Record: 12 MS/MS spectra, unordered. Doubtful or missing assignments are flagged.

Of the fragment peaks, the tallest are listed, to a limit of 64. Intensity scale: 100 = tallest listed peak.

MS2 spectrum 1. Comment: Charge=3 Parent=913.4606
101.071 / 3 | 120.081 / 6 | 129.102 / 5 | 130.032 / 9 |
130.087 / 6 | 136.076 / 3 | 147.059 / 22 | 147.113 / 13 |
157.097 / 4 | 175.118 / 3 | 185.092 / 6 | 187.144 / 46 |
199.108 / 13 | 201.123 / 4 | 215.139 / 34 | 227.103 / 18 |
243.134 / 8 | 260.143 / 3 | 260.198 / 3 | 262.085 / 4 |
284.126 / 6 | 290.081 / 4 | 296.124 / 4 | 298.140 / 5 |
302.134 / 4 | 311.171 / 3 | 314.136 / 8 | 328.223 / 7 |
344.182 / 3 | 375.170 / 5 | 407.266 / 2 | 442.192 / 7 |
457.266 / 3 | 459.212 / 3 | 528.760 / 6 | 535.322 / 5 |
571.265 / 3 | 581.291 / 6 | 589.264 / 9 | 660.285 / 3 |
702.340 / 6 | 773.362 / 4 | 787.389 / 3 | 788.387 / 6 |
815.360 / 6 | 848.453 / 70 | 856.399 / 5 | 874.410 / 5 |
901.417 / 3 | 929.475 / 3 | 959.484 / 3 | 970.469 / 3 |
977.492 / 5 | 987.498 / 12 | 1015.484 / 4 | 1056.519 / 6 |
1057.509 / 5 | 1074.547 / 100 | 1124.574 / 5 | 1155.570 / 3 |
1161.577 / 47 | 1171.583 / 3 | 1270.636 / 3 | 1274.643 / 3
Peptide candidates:
* TILETDSNLSVDC[+71.0371]LSPEPSEQFIK at M+2, probable
Protein's organism: Bacillus subtilis
Peak labels: 1074.547: b10 | 848.453: y7 | 1161.577: y10 | 187.144: a2 | 215.139: b2 | 227.103: int PE | 199.108: int PE-CO | 147.113: y1 | 987.498: b9 | 589.264: int PSEQF | 243.134: int LE | 314.136: int SPE | 328.223: b3 | 442.192: int PSEQ | 1056.519: b10-H2O | 120.081: imm. F | 130.087: y1-NH3 | 185.092: int SP | 284.126: int SVD-H2O | 702.340: int PSEQFI | 581.291: y10 2+ | 535.322: y4 | 375.170: int C[+71.0371]LS | 129.102: y1-H2O | 856.399: b8-H2O | 977.492: y8 | 1057.509: b10-NH3 | 874.410: b8 | 290.081: int DC[+71.0371] | 773.362: y13-H2O 2+ | 262.085: int DC[+71.0371]-CO | 302.134: int SVD | 157.097: int SP-CO | 296.124: int SPE-H2O | 201.123: int LS | 959.484: y8-H2O | 260.198: y2 | 101.071: imm. Q | 457.266: b4 | 970.469: b9-NH3 | 344.182: int LET | 407.266: y3

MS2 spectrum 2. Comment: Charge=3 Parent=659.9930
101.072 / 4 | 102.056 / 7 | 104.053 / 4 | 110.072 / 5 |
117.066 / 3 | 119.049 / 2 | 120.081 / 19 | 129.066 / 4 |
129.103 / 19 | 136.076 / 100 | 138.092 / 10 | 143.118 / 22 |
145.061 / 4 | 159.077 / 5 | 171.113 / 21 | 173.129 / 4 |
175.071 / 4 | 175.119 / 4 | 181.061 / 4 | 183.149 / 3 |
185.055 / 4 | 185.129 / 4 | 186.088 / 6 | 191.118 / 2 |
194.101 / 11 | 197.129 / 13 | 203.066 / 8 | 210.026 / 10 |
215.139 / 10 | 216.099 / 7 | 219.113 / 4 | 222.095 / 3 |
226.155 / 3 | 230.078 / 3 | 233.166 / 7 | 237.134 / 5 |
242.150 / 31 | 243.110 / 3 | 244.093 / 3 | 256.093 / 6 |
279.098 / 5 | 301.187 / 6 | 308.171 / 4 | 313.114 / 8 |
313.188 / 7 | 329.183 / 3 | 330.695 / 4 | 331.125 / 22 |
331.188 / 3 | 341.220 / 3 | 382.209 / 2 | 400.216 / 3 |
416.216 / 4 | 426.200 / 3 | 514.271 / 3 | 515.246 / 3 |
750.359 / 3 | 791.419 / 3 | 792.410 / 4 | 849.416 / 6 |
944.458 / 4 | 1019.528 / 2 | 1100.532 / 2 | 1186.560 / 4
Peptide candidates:
* SGGGVRPGFEGGQMPLFQR at M+1, outside chance
* SGGGVRPGFEGGQMPLFQ(+0.98)R, outside chance
The extra dalton could be deamidation or an isotope peak.
Peak labels, taking the likeliest candidate: 120.081: imm. F | 102.056: imm. E | 145.061: b2 | 1186.560: b13 | 104.053: imm. M | 175.119: y1 | 101.072: imm. Q | 330.695: y5 2+ | 944.458: b10 | 791.419: y6 | 117.066: a2 | 514.271: b6

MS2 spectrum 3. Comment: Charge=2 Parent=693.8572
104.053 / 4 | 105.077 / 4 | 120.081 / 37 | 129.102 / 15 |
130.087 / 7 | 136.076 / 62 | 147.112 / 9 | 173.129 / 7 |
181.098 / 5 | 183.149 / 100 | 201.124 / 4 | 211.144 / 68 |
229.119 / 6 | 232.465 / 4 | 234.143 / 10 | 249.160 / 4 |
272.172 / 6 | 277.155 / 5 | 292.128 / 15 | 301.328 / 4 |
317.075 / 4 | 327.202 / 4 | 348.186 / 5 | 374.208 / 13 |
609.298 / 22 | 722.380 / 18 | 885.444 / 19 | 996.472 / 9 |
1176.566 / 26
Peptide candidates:
* PLYQYLGGFNSK, secure
Calculated monoisotopic mass: 1385.6980 Da; Intensity explained: 90%; Protein's organism: Bacillus subtilis; Cleavage: one end was not made by the enzyme
Peak labels: 183.149: a2 | 211.144: b2 | 136.076: imm. Y | 120.081: imm. F | 1176.566: y10 | 609.298: y6 | 885.444: y8 | 722.380: y7 | 129.102: y1-H2O | 292.128: int YQ | 374.208: b3 | 234.143: y2 | 147.112: y1 | 996.472: y9-NH3 | 130.087: y1-NH3 | 277.155: int LY | 348.186: y3 | 249.160: int LY-CO

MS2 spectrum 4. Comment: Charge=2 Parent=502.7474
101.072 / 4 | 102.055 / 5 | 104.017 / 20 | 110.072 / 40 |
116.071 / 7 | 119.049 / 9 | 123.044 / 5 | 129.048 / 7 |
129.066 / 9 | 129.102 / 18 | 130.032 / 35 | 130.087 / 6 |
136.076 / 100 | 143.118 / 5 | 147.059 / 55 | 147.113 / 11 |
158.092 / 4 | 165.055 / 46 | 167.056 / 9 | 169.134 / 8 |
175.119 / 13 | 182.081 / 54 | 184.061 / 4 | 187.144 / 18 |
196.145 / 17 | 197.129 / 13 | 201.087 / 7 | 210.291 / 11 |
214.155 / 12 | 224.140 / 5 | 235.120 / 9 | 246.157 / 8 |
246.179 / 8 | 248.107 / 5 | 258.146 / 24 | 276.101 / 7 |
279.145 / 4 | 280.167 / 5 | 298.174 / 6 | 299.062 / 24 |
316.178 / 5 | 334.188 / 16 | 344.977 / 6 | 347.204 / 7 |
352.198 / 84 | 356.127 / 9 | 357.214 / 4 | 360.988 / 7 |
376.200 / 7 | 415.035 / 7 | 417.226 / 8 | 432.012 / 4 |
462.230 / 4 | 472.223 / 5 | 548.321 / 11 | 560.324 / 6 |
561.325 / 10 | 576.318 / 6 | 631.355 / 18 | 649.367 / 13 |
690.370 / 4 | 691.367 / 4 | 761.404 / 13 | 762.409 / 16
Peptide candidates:
* TIHPVTC[+71.0371]Y, favoured
Peak labels: 136.076: imm. Y | 352.198: b3 | 182.081: y1 | 110.072: imm. H | 631.355: b6-H2O | 187.144: a2 | 334.188: b3-H2O | 197.129: b2-H2O | 649.367: b6 | 548.321: b5 | 235.120: int HP | 356.127: y2 | 276.101: int TC[+71.0371] | 298.174: int PVT | 248.107: int TC[+71.0371]-CO | 280.167: int PVT-H2O | 472.223: int PVTC[+71.0371]

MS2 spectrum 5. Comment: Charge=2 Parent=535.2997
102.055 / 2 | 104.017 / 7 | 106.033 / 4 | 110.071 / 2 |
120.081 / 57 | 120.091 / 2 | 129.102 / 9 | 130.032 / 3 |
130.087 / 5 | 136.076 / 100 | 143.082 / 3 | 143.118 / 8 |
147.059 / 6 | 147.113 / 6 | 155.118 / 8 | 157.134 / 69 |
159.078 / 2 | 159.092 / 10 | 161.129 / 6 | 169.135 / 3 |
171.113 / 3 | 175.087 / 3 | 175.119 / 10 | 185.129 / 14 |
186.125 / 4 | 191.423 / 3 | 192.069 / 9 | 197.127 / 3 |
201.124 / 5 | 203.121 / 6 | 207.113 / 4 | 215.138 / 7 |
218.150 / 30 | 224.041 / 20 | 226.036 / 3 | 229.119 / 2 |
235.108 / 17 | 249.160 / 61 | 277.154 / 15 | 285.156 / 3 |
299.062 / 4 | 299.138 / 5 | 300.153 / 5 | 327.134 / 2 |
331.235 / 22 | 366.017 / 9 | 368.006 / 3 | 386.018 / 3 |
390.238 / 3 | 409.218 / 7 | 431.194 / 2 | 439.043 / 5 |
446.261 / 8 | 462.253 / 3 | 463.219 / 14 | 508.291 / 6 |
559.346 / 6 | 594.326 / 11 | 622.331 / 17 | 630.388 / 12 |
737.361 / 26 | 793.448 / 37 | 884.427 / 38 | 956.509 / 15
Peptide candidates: unknown

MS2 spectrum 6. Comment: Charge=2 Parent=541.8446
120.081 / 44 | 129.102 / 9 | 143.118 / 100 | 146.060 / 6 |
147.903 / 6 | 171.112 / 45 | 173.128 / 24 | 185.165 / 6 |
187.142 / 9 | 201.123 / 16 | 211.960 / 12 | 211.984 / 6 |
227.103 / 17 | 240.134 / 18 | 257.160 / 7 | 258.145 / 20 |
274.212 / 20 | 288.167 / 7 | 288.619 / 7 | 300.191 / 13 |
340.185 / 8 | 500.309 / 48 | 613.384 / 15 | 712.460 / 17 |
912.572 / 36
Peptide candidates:
* AVSLVLPE(+14.02)LK, uncertain
* AVSLVLPELK(+14.02), outside chance
The fragments leave the site open.
Peak labels, taking the likeliest candidate: 143.118: a2 | 500.309: y4 | 171.112: b2 | 912.572: y8 | 173.128: int SL-CO | 258.145: b3 | 240.134: b3-H2O | 712.460: y6 | 201.123: int SL | 613.384: y5 | 300.191: int VSL | 129.102: y1-H2O

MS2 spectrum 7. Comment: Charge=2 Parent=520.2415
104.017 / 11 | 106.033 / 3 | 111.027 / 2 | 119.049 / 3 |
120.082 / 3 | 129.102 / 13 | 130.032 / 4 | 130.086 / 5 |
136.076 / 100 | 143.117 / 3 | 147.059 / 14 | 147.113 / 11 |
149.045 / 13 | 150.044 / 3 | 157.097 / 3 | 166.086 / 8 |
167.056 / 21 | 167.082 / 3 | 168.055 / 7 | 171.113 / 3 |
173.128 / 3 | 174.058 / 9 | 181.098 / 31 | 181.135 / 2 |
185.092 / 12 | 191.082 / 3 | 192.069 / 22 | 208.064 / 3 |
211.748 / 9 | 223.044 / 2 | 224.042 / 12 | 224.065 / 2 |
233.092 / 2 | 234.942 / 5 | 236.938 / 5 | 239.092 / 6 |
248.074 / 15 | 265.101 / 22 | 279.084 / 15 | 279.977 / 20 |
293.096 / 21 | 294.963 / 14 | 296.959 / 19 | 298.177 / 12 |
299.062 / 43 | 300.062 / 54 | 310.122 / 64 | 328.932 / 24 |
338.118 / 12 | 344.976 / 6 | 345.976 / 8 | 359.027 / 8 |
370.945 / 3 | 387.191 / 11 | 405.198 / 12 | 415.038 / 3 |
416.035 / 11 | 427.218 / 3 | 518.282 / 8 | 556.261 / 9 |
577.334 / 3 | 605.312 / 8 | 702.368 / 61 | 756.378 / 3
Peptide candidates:
* YC[+71.0371]PSIE[+14.0157]DK, outside chance
* YC[+71.0371]PSIED[+14.0157]K, outside chance
The fragments leave the site open.
Peak labels, taking the likeliest candidate: 136.076: imm. Y | 310.122: a2 | 702.368: y6 | 129.102: y1-H2O | 298.177: int PSI | 338.118: b2 | 405.198: y3 | 387.191: y3-H2O | 147.113: y1 | 556.261: int PSIE[+14.0157]D | 518.282: y4 | 605.312: y5 | 130.086: y1-NH3

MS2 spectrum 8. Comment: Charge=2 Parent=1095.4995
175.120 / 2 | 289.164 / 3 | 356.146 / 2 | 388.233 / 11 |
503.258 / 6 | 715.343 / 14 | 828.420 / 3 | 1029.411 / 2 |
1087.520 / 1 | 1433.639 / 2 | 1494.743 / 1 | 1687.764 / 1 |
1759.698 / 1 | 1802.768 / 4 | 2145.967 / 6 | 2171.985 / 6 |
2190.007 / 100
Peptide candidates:
* TLSNEEGFESFVIPDDVGGR and a sodium ion in place of a proton (+21.982 Da), position not fixed by the fragments, uncertain
Peak labels: 2190.007: prec | 715.343: y7 | 388.233: y4 | 503.258: y5 | 1802.768: b16 | 828.420: y8 | 289.164: y3 | 175.120: y1 | 1029.411: b9 | 1687.764: b15 | 1494.743: y14

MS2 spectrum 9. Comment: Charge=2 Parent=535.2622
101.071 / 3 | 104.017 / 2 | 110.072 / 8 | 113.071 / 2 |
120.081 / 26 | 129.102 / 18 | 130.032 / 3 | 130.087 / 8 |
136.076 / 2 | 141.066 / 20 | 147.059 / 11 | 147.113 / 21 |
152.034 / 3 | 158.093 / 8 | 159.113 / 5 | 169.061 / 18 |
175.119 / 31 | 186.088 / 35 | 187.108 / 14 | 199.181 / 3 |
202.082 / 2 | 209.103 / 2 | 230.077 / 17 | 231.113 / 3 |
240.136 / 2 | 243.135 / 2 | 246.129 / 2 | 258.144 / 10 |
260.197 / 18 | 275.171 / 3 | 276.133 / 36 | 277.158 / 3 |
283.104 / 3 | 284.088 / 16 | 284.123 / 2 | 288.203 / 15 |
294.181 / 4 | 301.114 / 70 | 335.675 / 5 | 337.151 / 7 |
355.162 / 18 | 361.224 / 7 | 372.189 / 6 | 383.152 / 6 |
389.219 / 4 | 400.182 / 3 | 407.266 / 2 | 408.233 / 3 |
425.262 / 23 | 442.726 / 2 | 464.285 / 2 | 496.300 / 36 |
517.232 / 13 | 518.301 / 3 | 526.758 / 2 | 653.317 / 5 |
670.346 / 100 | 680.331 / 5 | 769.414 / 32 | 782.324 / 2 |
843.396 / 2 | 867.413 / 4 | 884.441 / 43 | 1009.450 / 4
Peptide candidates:
* ANDVC[+71.0371]AHIR, probable
Protein's organism: Bacillus subtilis
Peak labels: 670.346: y5 | 301.114: b3 | 884.441: y7 | 496.300: y4 | 186.088: b2 | 769.414: y6 | 175.119: y1 | 425.262: y3 | 169.061: b2-NH3 | 230.077: int ND | 284.088: b3-NH3 | 288.203: y2 | 158.093: a2 | 110.072: imm. H | 372.189: a4 | 383.152: b4-NH3 | 335.675: y5 2+ | 653.317: y5-NH3 | 867.413: y7-NH3 | 283.104: b3-H2O | 400.182: b4 | 408.233: y3-NH3 | 209.103: int AH | 202.082: int ND-CO | 782.324: b7 | 442.726: y7 2+

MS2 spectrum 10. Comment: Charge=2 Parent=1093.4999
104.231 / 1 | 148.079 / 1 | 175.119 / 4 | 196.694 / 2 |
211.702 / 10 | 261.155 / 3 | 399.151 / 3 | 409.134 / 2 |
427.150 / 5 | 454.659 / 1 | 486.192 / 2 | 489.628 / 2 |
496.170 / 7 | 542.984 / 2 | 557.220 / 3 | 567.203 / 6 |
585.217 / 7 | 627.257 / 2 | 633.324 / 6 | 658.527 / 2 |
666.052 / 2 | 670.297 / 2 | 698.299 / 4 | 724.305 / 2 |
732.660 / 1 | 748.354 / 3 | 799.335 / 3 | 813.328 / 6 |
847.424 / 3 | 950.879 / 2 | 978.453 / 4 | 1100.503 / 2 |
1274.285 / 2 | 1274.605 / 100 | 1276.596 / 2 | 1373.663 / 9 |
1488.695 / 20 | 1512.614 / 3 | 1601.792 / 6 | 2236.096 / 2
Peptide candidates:
* ASEN(-17.03)AEIDVPQAMVDTELDR, outside chance
Peak labels: 1274.605: y11 | 1488.695: y13 | 1373.663: y12 | 585.217: b6 | 1601.792: y14 | 633.324: y5 | 813.328: b8 | 567.203: b6-H2O | 698.299: b7 | 978.453: y8 | 175.119: y1 | 847.424: y7 | 748.354: y6 | 557.220: a6

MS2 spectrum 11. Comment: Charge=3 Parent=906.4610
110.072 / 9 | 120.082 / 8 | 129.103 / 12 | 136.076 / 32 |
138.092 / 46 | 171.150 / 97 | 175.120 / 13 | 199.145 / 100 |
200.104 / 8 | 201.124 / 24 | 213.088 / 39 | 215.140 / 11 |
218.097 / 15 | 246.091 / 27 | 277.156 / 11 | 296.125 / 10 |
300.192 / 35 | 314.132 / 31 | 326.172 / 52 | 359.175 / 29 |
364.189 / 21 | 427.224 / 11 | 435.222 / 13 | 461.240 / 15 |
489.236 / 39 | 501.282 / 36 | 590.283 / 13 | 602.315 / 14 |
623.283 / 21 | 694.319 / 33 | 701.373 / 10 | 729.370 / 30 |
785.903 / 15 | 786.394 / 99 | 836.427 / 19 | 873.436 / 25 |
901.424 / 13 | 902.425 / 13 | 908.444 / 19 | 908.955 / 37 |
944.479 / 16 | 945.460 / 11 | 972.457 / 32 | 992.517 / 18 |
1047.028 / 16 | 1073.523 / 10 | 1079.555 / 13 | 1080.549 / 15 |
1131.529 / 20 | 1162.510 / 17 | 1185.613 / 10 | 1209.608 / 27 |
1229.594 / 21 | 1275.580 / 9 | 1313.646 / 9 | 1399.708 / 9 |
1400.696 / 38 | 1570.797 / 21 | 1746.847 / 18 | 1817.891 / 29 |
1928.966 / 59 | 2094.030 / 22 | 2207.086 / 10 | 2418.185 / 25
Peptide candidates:
* VVTPDLYIAC[+71.0371]GISGAIQHLAGMSNSK at M+1, outside chance
* VVTPDLYIAC[+71.0371]GISGAIQ[+0.9840]HLAGMSNSK, outside chance
The extra dalton could be deamidation or an isotope peak.
Peak labels, taking the likeliest candidate: 199.145: b2 | 171.150: a2 | 1928.966: y19 | 326.172: int PDL | 489.236: int PDLY | 1400.696: y14 | 300.192: b3 | 694.319: y7 | 136.076: imm. Y | 314.132: int TPD | 359.175: int IAC[+71.0371] | 623.283: y6 | 1570.797: y16 | 908.444: y18 2+ | 785.903: y16 2+ | 602.315: int PDLYI | 435.222: y4 | 129.103: y1-H2O | 1185.613: y11 | 296.125: int TPD-H2O | 110.072: imm. H

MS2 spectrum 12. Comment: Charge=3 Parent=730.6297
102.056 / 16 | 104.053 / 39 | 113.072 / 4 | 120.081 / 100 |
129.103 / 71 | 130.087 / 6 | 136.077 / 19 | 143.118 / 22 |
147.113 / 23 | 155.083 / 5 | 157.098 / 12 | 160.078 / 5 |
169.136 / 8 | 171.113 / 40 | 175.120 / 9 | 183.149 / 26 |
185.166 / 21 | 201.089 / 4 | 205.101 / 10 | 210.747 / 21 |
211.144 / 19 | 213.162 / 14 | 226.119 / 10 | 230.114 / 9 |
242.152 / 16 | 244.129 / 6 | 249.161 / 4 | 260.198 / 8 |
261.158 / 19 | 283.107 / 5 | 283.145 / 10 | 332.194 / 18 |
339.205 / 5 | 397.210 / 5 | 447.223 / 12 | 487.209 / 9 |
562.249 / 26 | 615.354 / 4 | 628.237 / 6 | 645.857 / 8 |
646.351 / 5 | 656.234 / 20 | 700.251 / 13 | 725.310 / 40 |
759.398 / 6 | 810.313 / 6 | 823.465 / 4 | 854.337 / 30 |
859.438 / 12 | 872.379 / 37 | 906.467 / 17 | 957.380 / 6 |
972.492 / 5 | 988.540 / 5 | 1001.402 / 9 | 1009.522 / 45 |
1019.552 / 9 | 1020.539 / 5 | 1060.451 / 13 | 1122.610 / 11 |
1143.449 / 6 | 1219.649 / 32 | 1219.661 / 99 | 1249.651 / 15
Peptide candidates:
* GVMTSEAPGFEGMFYDDANK + an aluminium ion in place of three protons (+23.958 Da) (site open), probable
Protein's organism: Bacillus subtilis
Peak labels: 120.081: imm. F | 129.103: a2 | 725.310: y6 | 104.053: imm. M | 872.379: y7 | 854.337: b9 | 562.249: y5 | 147.113: y1 | 136.077: imm. Y | 261.158: y2 | 332.194: y3 | 102.056: imm. E | 1060.451: y9 | 700.251: b7 | 447.223: y4 | 157.098: b2 | 226.119: int APG | 1001.402: b10 | 130.087: y1-NH3 | 244.129: y2-NH3 | 155.083: int PG

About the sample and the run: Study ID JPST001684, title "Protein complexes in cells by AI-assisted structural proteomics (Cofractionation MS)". Material from Bacillus subtilis subsp. subtilis str. 168 was analysed. The digest was prepared with trypsin. The data come from Q Exactive.